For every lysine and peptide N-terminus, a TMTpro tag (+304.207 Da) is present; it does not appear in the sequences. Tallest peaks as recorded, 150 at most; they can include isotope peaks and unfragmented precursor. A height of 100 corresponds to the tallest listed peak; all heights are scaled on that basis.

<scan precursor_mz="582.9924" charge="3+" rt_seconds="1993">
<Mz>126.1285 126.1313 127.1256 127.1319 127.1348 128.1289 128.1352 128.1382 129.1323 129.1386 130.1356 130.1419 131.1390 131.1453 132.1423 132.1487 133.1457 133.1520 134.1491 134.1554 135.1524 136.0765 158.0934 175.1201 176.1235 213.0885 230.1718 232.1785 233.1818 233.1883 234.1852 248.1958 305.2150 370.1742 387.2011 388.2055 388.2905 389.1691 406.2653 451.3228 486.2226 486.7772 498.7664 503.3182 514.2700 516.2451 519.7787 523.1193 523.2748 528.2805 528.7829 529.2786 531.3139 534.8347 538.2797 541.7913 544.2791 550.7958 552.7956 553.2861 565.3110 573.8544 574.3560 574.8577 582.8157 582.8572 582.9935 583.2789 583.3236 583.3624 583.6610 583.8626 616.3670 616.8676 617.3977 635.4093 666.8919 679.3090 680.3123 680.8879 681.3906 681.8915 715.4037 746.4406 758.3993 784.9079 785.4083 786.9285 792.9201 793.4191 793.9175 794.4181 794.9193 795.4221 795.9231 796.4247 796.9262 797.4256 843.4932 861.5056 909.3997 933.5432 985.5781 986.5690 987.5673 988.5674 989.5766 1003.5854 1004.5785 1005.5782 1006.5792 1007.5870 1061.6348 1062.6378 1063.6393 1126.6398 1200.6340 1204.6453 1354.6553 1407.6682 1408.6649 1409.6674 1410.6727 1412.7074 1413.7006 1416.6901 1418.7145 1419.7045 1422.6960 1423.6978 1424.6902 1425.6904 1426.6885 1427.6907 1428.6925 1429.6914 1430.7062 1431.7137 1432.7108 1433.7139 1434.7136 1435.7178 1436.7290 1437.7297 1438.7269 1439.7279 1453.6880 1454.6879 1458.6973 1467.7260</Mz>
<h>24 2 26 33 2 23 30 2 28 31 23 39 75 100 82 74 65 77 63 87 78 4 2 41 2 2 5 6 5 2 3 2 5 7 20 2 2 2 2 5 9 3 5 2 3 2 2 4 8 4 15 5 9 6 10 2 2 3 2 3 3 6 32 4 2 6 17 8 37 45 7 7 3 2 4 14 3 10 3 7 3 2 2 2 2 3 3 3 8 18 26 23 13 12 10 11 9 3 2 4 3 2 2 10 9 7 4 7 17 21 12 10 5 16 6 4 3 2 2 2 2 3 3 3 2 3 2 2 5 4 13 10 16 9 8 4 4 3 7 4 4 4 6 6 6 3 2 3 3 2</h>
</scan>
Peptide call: TKTEYEPDR
ID confidence: 99%
Formula: C64[13C]14H125N15[15N]4O25
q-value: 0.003
Protein's organism: Mus musculus
Observed mass: 1745.955 Da
Matched peaks:
ion	m/z
tag reporter	126.13
tag reporter	126.13
tag reporter	127.13
tag reporter	127.13
tag reporter	127.13
tag reporter	128.13
tag reporter	128.14
tag reporter	128.14
tag reporter	129.13
tag reporter	129.14
tag reporter	130.14
tag reporter	130.14
tag reporter	131.14
tag reporter	131.15
tag reporter	132.14
tag reporter	132.15
tag reporter	133.15
tag reporter	133.15
tag reporter	134.15
tag reporter	134.16
tag reporter	135.15
immonium Y	136.08
y1-NH3	158.09
y1	175.12
y1 M+1	176.12
whole tag	305.22
y3-NH3	370.17
y3	387.20
y3 M+1	388.21
b1	406.27
y4	516.25
b4 2+	534.83
precursor 3+	582.99
b5 2+	616.37
b5 2+ M+1	616.87
y5	679.31
y5 M+1	680.31
b6 2+	680.89
b6 2+ M+1	681.39
b6 2+ M+2	681.89
b8 2+	786.93
y7	909.40

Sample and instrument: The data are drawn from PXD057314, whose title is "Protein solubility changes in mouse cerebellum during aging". Origin (species): Mus musculus. Tissue fractions separated on short gels, in-gel trypsin digestion, TMT 18-plex labelling, pooling, basic pH RP offline fractionation, then nano C18 RP LC-MS/MS (90 min) on Orbitrap Exploris 480 in data-dependent HCD mode. Experimental condition: run type: fraction series; material: cerebellum; fraction: 64. Protein digestion was performed with trypsin. The peptide ions were fragmented by HCD; the mass spectrometer was Orbitrap Exploris 480.